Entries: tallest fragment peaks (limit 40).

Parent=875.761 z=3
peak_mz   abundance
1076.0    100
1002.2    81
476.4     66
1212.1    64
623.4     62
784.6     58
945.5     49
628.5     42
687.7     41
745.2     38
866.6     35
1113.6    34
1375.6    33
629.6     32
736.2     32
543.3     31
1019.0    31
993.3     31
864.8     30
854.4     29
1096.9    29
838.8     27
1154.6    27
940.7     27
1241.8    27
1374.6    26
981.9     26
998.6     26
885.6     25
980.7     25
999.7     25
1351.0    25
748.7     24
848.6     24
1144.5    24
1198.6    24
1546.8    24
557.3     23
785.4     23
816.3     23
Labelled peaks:
476.4: y5+
623.4: y6+
736.2: y7+
628.5: b6+
784.6: b8+
1113.6: b11+
557.3: b11++
945.5: b18++
1002.2: b19++
1076.0: b20++
1154.6: b22++
1212.1: b23++
993.3: b19-H2O++
785.4: b8+ isotope
ID: DGDKLVGVDITSGEQDIM[Oxidation]LFSANGK [0.90]
Calculated mass: 2624.2640 Da; Matched intensity: 49%; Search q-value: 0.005; Residues whose order the peaks leave open: D1-V6, G7-V8, D9-T11, S12-M18, S21-A22, G24-K25

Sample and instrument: Species in the dataset: Bathymodiolus thermophilus and Bathymodiolus azoricus. Sample details: material: gill tissue. Peptides were produced with trypsin as the protease. MS2 resolution: low (0.5 m/z tolerance).